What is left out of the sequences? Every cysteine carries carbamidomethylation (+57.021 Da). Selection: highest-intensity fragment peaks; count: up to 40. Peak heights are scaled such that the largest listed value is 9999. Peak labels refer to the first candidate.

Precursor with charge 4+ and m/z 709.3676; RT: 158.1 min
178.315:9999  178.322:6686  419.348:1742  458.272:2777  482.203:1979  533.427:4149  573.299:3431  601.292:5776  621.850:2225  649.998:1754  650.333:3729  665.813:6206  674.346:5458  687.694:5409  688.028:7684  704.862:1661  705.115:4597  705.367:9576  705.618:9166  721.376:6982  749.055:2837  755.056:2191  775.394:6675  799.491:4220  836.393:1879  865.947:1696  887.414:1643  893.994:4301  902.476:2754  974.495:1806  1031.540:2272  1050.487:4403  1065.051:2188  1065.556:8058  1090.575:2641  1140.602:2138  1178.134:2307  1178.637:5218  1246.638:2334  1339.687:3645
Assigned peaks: {"458.272": "y4", "573.299": "y5", "674.346": "y6", "775.394": "y7", "1178.637": "y21++", "902.476": "y23+++", "893.994": "z16++", "1065.556": "z19++", "1065.051": "y19-NH3++", "704.862": "parent-H2O++++", "705.115": "parent-NH3++++", "705.367": "parent-NH3++++ isotope", "705.618": "parent-NH3++++ 2nd isotope"}
Likeliest peptide: EYWLPEDVKIDNLIFAITTDPSVR, 90%
Elemental formula: C131H200N30O40
Theoretical neutral mass: 2833.4538 Da
Precursor error: -4.4 ppm
Matched intensity: 40%
Cleavages seen: 8 of 23
Precursor neutral mass: 2833.441 Da
Residues the ladder does not order: Y2-W3, L4-P5, E6-V8, K9-I17, P21-R24

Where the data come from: Recorded for this sample: organism: Homo sapiens; method: Orbitrap Fusion Lumos, trypsin digest, EThcD. Proteins were cut into peptides with trypsin. For these spectra the fragmentation method was EThcD.